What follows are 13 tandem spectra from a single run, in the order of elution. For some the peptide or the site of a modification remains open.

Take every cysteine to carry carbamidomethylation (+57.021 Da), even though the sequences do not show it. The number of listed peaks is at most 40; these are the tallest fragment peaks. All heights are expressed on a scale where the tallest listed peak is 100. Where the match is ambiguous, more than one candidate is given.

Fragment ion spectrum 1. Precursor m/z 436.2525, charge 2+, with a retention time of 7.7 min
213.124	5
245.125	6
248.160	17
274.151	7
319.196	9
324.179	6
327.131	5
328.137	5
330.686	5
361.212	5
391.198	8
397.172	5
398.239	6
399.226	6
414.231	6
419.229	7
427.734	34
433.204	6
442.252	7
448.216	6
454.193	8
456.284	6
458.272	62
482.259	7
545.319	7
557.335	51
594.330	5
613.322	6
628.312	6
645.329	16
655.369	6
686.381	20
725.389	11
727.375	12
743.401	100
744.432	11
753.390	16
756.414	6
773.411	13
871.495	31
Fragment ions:
mz,ion
361.21,y3 +VSR
458.27,y4 +P
557.34,y5 +V
686.38,y6 +E
743.40,y7 +G
414.23,b4
245.13,y2-17
725.39,y7-18
427.73,parent-17^2
871.50,parent
Top candidate: KGEVPVSR (very high)

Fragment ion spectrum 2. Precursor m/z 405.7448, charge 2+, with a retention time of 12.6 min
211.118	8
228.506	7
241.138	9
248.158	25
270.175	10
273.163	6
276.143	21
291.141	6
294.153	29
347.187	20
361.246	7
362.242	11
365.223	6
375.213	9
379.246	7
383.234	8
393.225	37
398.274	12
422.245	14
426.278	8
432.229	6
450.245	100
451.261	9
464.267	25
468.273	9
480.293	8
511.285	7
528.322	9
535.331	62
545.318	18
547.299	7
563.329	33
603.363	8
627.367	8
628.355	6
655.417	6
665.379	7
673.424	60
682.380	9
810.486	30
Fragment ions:
mz,ion
248.16,y2 +TK
361.25,y3 +L
673.42,y7
294.15,b3 +HGV
393.23,b4 +V
450.25,b5 +G
563.33,b6 +L
655.42,y7-18
276.14,b3-18
375.21,b4-18
432.23,b5-18
545.32,b6-18
273.16,b6-18^2
535.33,a6
810.49,parent
Top candidate: HGVVGLTK (very high)

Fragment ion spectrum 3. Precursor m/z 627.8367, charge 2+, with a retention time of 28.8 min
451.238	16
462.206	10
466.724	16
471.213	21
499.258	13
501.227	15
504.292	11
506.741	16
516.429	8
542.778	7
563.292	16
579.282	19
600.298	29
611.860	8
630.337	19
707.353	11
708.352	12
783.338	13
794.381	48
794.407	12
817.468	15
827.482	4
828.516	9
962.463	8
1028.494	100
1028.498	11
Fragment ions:
mz,ion
707.35,y6
794.38,y7 +S
1028.49,y9 +PH
817.47,b8-18
Top candidate: LIPHSSSLMNR (high)

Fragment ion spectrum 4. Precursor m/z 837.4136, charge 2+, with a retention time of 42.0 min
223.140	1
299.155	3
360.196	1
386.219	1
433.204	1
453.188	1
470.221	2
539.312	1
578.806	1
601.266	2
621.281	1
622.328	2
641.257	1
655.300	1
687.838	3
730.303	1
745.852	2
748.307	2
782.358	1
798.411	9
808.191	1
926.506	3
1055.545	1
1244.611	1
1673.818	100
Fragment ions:
mz,ion
798.41,y6
926.51,y7 +K
1055.55,y8 +E
578.81,y9^2 +T
622.33,y10^2 +S
687.84,y11^2 +M
748.31,b7
601.27,b6-18
730.30,b7-18
1673.82,parent
Top candidate: ALDMSTEKPYYVTR (high)

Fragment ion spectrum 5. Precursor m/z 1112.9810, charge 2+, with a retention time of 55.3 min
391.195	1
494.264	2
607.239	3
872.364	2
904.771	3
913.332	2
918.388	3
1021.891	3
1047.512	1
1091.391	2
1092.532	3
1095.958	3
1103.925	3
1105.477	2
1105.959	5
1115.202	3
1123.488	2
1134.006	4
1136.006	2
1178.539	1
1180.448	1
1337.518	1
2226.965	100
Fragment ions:
mz,ion
607.24,b5
872.36,b7 +QH
1337.52,b11
Top candidate: SEDFQQHFCGTHFFNPAR (low)

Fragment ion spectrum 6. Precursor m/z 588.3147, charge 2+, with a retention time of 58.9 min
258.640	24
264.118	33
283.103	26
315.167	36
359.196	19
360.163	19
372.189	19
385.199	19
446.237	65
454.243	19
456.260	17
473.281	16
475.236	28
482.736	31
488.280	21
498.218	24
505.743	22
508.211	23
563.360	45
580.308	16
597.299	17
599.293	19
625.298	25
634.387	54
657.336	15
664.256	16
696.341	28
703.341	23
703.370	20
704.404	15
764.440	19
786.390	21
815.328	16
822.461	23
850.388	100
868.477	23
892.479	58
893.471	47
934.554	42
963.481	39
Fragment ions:
mz,ion
446.24,y4
850.39,y7 +M[Oxidation]AW
963.48,y8 +L
473.28,b4
372.19,y3-17
786.39,y7-64
Top candidate: IVLM[Oxidation]AWGQNK (high)

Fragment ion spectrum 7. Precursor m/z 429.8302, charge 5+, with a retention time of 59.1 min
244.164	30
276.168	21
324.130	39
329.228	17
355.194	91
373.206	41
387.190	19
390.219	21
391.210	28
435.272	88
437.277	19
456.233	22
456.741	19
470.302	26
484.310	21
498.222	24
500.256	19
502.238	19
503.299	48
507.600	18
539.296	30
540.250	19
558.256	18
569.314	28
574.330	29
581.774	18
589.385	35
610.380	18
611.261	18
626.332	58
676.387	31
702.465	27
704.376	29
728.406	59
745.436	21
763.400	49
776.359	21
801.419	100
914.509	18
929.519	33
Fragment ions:
mz,ion
456.23,y4
569.31,y5 +L
626.33,y6 +G
763.40,y7 +H
470.30,b4
502.24,y9-18^2
581.77,y11-17^2
329.23,a3
Top candidate: RSILFLHVTGEEHGLHGSR (high)

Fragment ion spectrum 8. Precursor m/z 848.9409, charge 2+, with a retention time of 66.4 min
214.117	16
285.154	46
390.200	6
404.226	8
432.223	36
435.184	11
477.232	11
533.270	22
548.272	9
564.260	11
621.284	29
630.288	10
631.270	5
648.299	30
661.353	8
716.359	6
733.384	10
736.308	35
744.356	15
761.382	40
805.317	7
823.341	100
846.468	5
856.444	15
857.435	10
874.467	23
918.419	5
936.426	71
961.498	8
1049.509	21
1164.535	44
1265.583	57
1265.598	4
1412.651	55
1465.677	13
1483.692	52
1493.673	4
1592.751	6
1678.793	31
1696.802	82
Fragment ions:
mz,ion
533.27,b5
761.38,b7 +EV
874.47,b8 +L
1265.60,b11 +DEF
744.36,b7-17
856.44,b8-18
857.44,b8-17
733.38,a7
846.47,a8
Top candidate: AFGEKEVLDEFEKR (moderate)
Probable second peptide in the scan: NVAFTDILSDGSSENK, charge 2, m/z 848.90; its peaks: b2 214.12, b3 285.15, y3 390.20, b4 432.22, y4 477.23, y5 564.26, y6 621.28, b6 648.30, y7 736.31, y8 823.34, y9 936.43, b9 961.50, y10 1049.51, y11 1164.54, y12 1265.58, y13 1412.65, y14 1483.69

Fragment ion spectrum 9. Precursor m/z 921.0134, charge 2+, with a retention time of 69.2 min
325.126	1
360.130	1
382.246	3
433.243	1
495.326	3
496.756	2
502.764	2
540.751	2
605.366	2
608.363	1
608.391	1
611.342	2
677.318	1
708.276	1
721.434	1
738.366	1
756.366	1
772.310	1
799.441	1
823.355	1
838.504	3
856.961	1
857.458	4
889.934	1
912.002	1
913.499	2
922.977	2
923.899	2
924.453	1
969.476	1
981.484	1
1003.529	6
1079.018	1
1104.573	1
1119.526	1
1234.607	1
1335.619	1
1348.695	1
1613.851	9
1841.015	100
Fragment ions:
mz,ion
605.37,y5
1003.53,y9
1104.57,y10 +T
1613.85,y15
856.96,y16^2 +V
495.33,b5
838.50,b8 +IET
912.00,parent-18^2
1841.02,parent
Top candidate: KVPAVIETPEGDFIGIR (high)

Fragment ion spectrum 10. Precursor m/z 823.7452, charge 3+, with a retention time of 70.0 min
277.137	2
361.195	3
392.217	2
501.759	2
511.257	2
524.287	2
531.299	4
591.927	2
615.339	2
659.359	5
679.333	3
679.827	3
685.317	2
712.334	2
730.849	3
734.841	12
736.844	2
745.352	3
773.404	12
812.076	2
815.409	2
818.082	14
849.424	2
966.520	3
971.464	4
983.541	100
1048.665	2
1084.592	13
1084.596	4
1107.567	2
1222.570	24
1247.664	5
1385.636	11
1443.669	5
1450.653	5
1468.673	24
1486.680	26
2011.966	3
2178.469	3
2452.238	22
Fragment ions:
mz,ion
361.20,y2 +WR
531.30,y4 +AV
659.36,y5 +Q
773.40,y6 +N
983.54,y8 +PI
1084.59,y9 +T
1247.66,y10 +Y
1222.57,b10
1385.64,b11 +Y
1486.68,b12 +T
966.52,y8-17
501.76,b8-18^2
1468.67,b12-18
734.84,b12-18^2
818.08,parent-17^3
Top candidate: QFIKPQDYSDYTPINQAVWR (high)

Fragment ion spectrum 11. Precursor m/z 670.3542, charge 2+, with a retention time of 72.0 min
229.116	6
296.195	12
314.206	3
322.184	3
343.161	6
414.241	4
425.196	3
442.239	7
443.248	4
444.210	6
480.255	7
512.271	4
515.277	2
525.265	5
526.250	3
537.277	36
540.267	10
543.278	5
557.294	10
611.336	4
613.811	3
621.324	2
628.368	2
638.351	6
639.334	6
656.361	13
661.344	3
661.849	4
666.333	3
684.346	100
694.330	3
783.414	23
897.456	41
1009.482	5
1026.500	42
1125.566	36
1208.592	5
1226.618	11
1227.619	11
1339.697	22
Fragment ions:
mz,ion
322.18,y2 +FR
480.26,y4 +GT
537.28,y5 +G
684.35,y6 +F
783.41,y7 +V
897.46,y8 +N
1026.50,y9 +E
1125.57,y10 +V
1226.62,y11 +T
613.81,y11^2
314.21,b3 +ITV
443.25,b4 +E
557.29,b5 +N
656.36,b6 +V
666.33,y6-18
1009.48,y9-17
296.20,b3-18
540.27,b5-17
638.35,b6-18
639.33,b6-17
628.37,a6
661.34,parent-18^2
1339.70,parent
343.16,int. VEN
444.21,int. TVEN
661.85,parent-18^2 M+1
1227.62,y11 M+1
Top candidate: ITVENVFGGTFR (very high)

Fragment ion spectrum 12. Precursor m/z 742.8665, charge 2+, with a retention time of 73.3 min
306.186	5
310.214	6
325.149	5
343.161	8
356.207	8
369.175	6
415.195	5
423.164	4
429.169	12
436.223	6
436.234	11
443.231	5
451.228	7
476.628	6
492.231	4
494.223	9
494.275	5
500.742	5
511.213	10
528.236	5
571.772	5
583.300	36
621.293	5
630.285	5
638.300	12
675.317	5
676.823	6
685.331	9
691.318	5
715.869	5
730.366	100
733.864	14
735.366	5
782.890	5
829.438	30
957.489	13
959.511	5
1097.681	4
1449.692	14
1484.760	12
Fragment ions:
mz,ion
436.23,y4
583.30,y5 +F
730.37,y6 +F
829.44,y7 +V
957.49,y8 +Q
343.16,b4
528.24,b6 +AN
325.15,b4-18
511.21,b6-17
638.30,b7-18
733.86,parent-18^2
429.17,int. DANQ
Top candidate: GVADANQVFFGFGR (high)

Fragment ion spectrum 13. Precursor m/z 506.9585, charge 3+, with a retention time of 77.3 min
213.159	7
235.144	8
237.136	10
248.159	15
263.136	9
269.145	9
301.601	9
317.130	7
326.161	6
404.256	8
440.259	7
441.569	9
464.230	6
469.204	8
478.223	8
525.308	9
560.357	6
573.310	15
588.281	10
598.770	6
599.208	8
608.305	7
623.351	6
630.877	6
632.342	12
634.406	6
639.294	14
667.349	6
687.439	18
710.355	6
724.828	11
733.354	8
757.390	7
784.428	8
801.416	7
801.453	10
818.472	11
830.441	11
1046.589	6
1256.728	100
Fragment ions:
mz,ion
687.44,y6
818.47,y7 +M
1046.59,y9 +DL
1256.73,y11 +PL
263.14,b2 +VY
801.45,y7-17
235.14,a2
Top candidate: VYPLDLMKEVIAK (high)

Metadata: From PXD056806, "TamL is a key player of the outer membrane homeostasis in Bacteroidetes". Biological source: Flavobacterium johnsoniae. Proteins were subjected to digestion with trypsin. Acquired on timsTOF Pro.